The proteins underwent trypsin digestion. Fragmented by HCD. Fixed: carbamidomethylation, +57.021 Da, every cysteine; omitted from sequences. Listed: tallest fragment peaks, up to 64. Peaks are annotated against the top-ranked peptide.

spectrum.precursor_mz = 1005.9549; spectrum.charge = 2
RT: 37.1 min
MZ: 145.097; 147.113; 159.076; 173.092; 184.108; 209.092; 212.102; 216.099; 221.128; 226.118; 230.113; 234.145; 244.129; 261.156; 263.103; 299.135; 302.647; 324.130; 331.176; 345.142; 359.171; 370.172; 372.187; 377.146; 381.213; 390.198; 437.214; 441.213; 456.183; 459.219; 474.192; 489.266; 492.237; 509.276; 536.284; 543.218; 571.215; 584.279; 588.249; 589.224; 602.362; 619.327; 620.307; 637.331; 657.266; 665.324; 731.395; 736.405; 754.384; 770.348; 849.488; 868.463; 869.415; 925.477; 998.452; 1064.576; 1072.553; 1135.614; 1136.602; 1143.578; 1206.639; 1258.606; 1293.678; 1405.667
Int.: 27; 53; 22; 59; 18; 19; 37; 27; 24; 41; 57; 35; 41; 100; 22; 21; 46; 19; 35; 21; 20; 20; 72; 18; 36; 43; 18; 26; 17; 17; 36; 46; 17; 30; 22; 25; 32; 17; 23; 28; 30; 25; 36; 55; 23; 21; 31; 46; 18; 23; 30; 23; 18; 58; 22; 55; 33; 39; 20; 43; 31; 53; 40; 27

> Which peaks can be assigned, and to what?
147.11 = y1, 261.16 = y2, 390.20 = y3, 489.27 = y4, 731.40 = y6, 868.46 = y7, 925.48 = y8, 1072.55 = y9, 1143.58 = y10, 1258.61 = y11, 1405.67 = y12, 230.11 = b3, 244.13 = y2-NH3, 372.19 = y3-H2O, 212.10 = b3-H2O, 359.17 = b4-H2O, 474.19 = b5-H2O, 588.25 = b6-H2O, 589.22 = b6-NH3, 159.08 = internal GT, 263.10 = internal FD, 324.13 = internal GHE, 377.15 = internal FDN, 437.21 = internal GHEL

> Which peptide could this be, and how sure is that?
AGTFDNFDAFGHELVENK
Chance of being right: 90%

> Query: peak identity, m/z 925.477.
m/z 925.477: y8, the last 8 residues (GHELVENK), charge 1+.

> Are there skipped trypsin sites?
Missed sites: 0.